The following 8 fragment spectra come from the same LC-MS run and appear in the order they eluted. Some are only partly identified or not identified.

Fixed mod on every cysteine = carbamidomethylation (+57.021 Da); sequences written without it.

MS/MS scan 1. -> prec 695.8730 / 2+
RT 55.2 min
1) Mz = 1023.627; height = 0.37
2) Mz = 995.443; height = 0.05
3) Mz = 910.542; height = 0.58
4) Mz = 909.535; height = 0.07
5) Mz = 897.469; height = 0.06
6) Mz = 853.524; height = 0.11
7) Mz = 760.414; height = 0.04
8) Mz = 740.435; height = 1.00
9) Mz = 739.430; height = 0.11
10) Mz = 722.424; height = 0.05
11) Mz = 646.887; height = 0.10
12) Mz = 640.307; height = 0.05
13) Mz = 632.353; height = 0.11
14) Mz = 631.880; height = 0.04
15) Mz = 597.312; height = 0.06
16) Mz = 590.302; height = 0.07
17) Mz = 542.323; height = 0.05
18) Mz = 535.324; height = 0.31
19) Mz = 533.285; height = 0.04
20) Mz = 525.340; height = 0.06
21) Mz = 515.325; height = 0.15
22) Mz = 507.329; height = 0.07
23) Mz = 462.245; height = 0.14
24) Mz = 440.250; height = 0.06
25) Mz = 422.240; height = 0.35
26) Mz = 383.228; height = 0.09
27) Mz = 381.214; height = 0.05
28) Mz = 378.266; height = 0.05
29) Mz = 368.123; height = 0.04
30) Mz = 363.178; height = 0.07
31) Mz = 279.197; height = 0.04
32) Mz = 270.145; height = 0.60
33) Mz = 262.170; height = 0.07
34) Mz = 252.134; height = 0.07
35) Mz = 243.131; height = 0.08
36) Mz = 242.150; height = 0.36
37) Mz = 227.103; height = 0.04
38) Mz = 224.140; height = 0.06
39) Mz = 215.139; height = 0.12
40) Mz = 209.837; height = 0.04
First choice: S[Phospho]TVLGLPQHVQK[Label:2H(4)] (weak); or ST[Phospho]VLGLPQHVQK[Label:2H(4)] (weak)
The fragments leave the site open.
What each peak is, taking the likeliest candidate:
279.20  y2+
378.27  y3+
515.33  y4+
740.44  y6+
853.52  y7+
910.54  y8+
1023.63  y9+
368.12  b3+
262.17  y2-NH3+
270.15  b3-H3PO4+
383.23  b4-H3PO4+
440.25  b5-H3PO4+
646.89  parent-H3PO4++
363.18  internal PQH
462.25  internal PQHV
590.30  internal PQHVQ

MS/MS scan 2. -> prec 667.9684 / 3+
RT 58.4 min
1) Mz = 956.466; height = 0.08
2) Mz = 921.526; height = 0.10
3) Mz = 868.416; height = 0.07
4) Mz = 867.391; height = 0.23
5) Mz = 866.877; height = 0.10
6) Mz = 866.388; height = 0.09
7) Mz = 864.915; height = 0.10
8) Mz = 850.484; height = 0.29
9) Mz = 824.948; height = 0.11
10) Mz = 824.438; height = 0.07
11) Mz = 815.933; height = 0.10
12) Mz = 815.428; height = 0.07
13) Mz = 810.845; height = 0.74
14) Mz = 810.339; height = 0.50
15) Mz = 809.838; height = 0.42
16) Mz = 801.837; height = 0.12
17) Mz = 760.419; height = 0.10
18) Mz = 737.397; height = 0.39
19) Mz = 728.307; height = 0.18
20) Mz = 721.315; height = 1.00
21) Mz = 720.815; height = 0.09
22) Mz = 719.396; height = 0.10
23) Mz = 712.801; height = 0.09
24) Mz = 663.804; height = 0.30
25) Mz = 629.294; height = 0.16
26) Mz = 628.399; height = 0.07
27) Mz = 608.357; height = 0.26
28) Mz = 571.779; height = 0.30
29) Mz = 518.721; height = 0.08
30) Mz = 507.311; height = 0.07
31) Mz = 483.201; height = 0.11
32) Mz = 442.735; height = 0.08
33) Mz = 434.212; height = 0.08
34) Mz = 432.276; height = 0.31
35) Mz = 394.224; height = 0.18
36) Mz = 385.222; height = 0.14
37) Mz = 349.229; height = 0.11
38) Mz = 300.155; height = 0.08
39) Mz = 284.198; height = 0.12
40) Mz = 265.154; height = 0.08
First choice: AS[Phospho]QSR[Label:13C(6)]PNS[Phospho]SALETLGGEK[Label:2H(4)] (very weak); or AS[Phospho]QSR[Label:13C(6)]PNSS[Phospho]ALETLGGEK[Label:2H(4)] (very weak); or ASQS[Phospho]R[Label:13C(6)]PNS[Phospho]SALETLGGEK[Label:2H(4)] (very weak); or ASQSR[Label:13C(6)]PNS[Phospho]S[Phospho]ALETLGGEK[Label:2H(4)] (very weak)
The fragments leave the site open.
What each peak is, taking the likeliest candidate:
394.22  y4+
507.31  y5+
608.36  y6+
737.40  y7+
850.48  y8+
921.53  y9+
719.40  y7-H2O+

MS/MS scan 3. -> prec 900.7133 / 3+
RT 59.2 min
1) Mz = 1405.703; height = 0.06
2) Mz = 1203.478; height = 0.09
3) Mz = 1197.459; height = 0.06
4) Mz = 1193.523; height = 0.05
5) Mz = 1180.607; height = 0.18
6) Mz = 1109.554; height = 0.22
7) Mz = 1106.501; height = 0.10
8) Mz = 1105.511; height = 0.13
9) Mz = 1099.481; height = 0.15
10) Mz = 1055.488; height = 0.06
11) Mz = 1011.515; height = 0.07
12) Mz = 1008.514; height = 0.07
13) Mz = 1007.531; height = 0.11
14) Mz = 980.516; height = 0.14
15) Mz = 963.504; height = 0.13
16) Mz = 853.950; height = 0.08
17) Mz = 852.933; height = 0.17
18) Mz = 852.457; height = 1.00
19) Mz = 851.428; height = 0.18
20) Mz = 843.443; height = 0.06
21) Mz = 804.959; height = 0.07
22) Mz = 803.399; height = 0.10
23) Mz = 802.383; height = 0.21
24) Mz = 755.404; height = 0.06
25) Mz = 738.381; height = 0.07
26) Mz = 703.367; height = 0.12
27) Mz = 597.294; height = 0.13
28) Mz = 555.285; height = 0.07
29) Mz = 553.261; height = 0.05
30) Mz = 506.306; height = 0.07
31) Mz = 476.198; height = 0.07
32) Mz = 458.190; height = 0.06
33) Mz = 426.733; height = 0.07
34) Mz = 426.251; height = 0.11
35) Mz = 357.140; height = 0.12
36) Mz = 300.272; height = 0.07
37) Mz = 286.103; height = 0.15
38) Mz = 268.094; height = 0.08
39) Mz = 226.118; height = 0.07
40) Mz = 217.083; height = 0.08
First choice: DTSATSQS[Phospho]VNGS[Phospho]PQAEQPSLESTSK[Label:2H(4)] (weak); or DTSATS[Phospho]QSVNGS[Phospho]PQAEQPSLESTSK[Label:2H(4)] (very weak); or DTSATS[Phospho]QS[Phospho]VNGSPQAEQPSLESTSK[Label:2H(4)] (very weak)
The fragments leave the site open.
What each peak is, taking the likeliest candidate:
426.25  y4+
555.29  y5+
755.40  y7+
852.46  y8+
426.73  y8++
980.52  y9+
1109.55  y10+
1180.61  y11+
1405.70  y13+
703.37  y13++
217.08  b2+
476.20  b5+
738.38  y7-NH3+
963.50  y9-NH3+
1193.52  y23-H3PO4++
286.10  b3-H2O+
357.14  b4-H2O+
458.19  b5-H2O+
1197.46  b12-H3PO4+
226.12  internal PQ

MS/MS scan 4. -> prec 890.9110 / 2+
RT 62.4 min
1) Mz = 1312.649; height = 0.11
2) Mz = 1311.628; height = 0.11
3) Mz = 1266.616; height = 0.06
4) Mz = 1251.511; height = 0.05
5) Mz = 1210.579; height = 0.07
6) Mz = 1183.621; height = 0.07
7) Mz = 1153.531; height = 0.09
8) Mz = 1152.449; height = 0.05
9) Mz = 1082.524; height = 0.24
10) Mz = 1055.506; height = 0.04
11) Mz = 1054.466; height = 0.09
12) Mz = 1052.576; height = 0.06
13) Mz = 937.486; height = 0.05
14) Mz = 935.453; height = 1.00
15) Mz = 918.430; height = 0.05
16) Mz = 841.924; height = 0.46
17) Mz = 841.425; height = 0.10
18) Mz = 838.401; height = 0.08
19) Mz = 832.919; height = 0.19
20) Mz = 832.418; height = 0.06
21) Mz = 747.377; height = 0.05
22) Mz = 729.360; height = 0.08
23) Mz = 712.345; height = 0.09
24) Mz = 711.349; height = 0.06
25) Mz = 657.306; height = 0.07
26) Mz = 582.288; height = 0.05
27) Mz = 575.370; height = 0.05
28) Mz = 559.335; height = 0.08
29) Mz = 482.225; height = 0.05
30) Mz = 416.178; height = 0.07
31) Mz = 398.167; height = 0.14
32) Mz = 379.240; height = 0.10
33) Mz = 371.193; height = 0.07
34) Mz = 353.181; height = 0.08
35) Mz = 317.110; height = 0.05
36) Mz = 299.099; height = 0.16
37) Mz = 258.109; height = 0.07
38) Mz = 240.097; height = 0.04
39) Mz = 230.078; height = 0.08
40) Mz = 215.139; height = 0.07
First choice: ELQEMDK[Label:2H(4)]DDES[Phospho]LIK[Label:2H(4)] (strong)
Modifications: a SILAC label on K7, phosphorylation on S11 and a SILAC label on K14; Elemental formula: C70H110[2H]8N17O32PS; Monoisotopic mass: 1779.8089 Da
What each peak is:
371.19  b3+
575.37  y5-H3PO4+
1052.58  y9-H3PO4+
1183.62  y10-H3PO4+
1312.65  y11-H3PO4+
353.18  b3-H2O+
482.23  b4-H2O+
215.14  a2+
841.92  parent-H3PO4++

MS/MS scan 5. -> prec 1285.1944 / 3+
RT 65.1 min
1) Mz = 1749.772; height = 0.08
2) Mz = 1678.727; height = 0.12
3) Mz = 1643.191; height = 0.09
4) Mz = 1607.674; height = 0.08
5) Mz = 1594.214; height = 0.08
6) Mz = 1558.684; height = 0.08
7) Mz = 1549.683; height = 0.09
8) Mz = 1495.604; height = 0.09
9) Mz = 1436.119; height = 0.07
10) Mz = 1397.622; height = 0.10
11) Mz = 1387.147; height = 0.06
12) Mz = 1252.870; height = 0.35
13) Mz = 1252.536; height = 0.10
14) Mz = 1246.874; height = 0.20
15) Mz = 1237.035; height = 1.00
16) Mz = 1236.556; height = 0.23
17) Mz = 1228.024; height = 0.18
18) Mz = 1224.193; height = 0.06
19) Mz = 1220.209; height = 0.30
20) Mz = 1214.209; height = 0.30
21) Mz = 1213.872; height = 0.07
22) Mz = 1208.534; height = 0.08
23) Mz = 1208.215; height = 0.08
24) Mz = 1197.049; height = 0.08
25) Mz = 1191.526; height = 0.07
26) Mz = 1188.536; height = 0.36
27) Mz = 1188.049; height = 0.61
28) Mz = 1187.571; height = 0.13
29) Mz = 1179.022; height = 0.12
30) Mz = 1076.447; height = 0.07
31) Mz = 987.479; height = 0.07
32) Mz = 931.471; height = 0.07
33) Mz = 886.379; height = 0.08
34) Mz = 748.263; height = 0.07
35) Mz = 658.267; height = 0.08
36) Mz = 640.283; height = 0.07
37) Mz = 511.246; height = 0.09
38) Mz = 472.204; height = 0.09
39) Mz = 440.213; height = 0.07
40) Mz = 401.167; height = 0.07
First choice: SPSEAADEVCALEEK[Label:2H(4)]EPQK[Label:2H(4)]NES[Phospho]SNAS[Phospho]EEEACEK[Label:2H(4)] (weak); or SPSEAADEVCALEEK[Label:2H(4)]EPQK[Label:2H(4)]NESS[Phospho]NAS[Phospho]EEEACEK[Label:2H(4)] (very weak); or SPSEAADEVCALEEK[Label:2H(4)]EPQK[Label:2H(4)]NES[Phospho]S[Phospho]NASEEEACEK[Label:2H(4)] (very weak)
The fragments leave the site open.
What each peak is, taking the likeliest candidate:
440.21  y3+
511.25  y4+
640.28  y5+
401.17  b4+
472.20  b5+
658.27  b7+
886.38  b9+
1749.77  b16+
1607.67  b28++
1549.68  y26-H3PO4++
1558.68  b28-H3PO4++
1252.54  parent-H3PO4+++
1252.87  parent-H3PO4+++ M+1

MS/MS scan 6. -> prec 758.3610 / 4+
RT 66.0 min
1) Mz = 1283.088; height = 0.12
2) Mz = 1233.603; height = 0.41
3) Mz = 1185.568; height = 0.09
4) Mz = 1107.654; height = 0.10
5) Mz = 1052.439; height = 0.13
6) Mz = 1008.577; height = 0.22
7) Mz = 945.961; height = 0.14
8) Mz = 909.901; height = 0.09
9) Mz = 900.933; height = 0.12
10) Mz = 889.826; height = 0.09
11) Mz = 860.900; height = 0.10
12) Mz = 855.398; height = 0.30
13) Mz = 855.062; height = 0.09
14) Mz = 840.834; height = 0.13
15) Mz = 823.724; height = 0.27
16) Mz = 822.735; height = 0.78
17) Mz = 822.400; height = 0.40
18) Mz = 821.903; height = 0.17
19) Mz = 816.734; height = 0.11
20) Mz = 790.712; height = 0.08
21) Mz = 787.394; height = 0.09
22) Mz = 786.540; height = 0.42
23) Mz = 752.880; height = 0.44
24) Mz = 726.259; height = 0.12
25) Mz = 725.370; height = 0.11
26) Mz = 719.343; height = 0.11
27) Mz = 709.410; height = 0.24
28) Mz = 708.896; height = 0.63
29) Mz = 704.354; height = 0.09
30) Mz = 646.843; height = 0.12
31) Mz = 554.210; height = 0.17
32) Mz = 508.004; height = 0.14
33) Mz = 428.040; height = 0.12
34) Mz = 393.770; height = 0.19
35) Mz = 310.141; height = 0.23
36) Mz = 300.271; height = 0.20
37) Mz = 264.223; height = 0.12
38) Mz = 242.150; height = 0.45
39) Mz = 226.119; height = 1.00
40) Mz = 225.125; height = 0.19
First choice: IQPQPPDEDGDHS[Phospho]DK[Label:2H(4)]EDEQPQVVVLK[Label:2H(4)] (weak)
What each peak is:
264.22  y2+
786.54  y7+
393.77  y7++
855.40  y22+++
242.15  b2+
1233.60  y22-H3PO4++
225.13  b2-NH3+
310.14  internal PPD
554.21  internal PPDED

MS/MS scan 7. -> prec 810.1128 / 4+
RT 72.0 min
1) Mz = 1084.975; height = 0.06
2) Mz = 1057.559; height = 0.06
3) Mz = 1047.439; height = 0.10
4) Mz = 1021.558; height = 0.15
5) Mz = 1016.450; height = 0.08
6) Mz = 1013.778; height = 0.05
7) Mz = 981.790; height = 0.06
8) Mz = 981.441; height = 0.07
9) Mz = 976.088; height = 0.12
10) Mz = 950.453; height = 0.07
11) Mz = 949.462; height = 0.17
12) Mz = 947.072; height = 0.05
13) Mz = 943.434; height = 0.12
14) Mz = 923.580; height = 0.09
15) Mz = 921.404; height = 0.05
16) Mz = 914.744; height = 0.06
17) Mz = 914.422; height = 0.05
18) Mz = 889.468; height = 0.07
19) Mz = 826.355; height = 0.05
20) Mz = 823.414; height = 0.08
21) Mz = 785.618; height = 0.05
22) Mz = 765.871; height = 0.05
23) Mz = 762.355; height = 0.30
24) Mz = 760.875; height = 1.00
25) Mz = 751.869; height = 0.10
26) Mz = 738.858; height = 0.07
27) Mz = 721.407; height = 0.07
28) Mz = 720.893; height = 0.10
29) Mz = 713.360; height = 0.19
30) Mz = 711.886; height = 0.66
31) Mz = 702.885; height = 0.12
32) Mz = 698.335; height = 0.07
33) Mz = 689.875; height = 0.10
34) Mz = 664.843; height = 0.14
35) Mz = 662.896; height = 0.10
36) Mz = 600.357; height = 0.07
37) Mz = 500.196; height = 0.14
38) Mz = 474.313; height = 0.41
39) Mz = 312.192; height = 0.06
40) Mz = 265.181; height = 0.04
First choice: TPLSFTNPLHS[Phospho]DDSDSDER[Label:13C(6)]NSDGAVTQNK[Label:2H(4)] (very weak); or TPLSFTNPLHSDDS[Phospho]DSDER[Label:13C(6)]NSDGAVTQNK[Label:2H(4)] (very weak); or TPLS[Phospho]FTNPLHSDDSDSDER[Label:13C(6)]NSDGAVTQNK[Label:2H(4)] (very weak); or TPLSFT[Phospho]NPLHSDDSDSDER[Label:13C(6)]NSDGAVTQNK[Label:2H(4)] (very weak)
The fragments leave the site open.
What each peak is, taking the likeliest candidate:
265.18  y2+
721.41  y7+
664.84  y12++
765.87  y14++
826.36  y22+++
947.07  y25+++
976.09  y26+++
1013.78  y27+++
312.19  b3+
713.36  y13-H2O++
1016.45  y19-H3PO4++
1084.98  y20-H3PO4++
785.62  parent-H3PO4++++

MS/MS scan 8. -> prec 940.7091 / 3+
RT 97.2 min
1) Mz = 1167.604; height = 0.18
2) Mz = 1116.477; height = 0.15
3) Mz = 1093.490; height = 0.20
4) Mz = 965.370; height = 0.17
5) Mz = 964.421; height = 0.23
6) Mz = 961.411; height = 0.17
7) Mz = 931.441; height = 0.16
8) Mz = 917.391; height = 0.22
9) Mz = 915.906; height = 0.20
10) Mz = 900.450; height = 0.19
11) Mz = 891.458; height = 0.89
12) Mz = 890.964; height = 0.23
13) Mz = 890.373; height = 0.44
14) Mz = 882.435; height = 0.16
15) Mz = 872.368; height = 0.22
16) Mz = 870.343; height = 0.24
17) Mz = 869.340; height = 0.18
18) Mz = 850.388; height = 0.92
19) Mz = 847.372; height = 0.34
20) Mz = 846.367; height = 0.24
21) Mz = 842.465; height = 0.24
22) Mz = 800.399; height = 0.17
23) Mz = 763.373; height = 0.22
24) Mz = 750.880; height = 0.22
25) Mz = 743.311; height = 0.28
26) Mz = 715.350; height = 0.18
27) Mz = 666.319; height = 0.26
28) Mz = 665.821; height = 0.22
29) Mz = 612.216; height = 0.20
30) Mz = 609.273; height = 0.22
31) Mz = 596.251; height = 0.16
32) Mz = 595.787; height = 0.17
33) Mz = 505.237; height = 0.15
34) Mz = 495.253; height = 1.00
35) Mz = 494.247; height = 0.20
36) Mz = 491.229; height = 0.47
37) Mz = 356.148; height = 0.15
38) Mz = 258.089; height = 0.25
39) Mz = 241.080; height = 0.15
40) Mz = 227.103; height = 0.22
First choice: EEGGPCLFPGSDS[Phospho]WQENPEEPCSK[Label:2H(4)] (moderate); or EEGGPCLFPGS[Phospho]DSWQENPEEPCSK[Label:2H(4)] (very weak)
The fragments leave the site open.
What each peak is, taking the likeliest candidate:
495.25  y4+
850.39  y7+
964.42  y8+
1093.49  y9+
743.31  b7+
890.37  b8+
241.08  b2-H2O+
612.22  b6-H2O+
872.37  b8-H2O+
356.15  internal PEE

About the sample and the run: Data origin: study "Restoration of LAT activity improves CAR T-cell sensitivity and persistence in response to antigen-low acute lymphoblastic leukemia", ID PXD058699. Taxon: Homo sapiens. The study asks why CD22BBz CAR T-cells respond poorly to antigen-low leukemia, using SILAC phosphoproteomics. CD22BBz CAR Jurkat cells were co-incubated for 15 minutes with NALM6 cells expressing wild-type or low CD22. Heavy and light CAR-Jurkat cells were mixed per replicate, with label-flip in two of four replicates. Experimental condition: strain: Jurkat (CD22BBz CAR clone) co-incubated with NALM6; material: cells; time: 15 min co-incubation; extract: phosphopeptides (TiO2 and Fe-NTA enrichment); fraction: high pH fraction 5. Proteins were digested with trypsin. Mass spectrometer Q Exactive HF-X, fragmentation HCD.